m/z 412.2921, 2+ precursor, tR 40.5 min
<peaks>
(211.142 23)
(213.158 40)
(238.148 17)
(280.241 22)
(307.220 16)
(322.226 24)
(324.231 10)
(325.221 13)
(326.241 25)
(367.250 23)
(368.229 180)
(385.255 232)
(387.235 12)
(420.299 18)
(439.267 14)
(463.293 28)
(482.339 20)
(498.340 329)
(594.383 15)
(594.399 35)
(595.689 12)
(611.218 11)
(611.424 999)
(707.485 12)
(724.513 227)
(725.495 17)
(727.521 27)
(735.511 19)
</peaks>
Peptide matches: {"VLLLPLR": 0.90, "VILLPLR": 0.05}
Chemical formula: C40H74N10O8
Share of listed intensity explained: 87%
Protein: Acetyltransferase (CCNA_00410, A0A0H3C4I8)
Taxon: Caulobacter vibrioides
Measured neutral mass: 822.570 Da
Stretches of unproven order: P5-R7
Fragment ions, assuming the first:
<peaks>
(211.142 23) "internal-LP"
(213.158 40) "b2"
(238.148 17) "n/a"
(280.241 22) "n/a"
(307.220 16) "n/a"
(322.226 24) "n/a"
(324.231 10) "n/a"
(325.221 13) "n/a"
(326.241 25) "b3"
(367.250 23) "n/a"
(368.229 180) "y3-NH3"
(385.255 232) "y3"
(387.235 12) "n/a"
(420.299 18) "n/a"
(439.267 14) "n/a"
(463.293 28) "n/a"
(482.339 20) "n/a"
(498.340 329) "y4"
(594.383 15) "n/a"
(594.399 35) "y5-NH3"
(595.689 12) "n/a"
(611.218 11) "n/a"
(611.424 999) "y5"
(707.485 12) "y6-NH3"
(724.513 227) "y6"
(725.495 17) "n/a"
(727.521 27) "n/a"
(735.511 19) "n/a"
</peaks>

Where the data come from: The material is from Caulobacter vibrioides NA1000. Recorded for this sample: strain: NA1000; material: whole cells. Peptides were generated by digestion with trypsin. Instrument for these spectra: timsTOF Pro.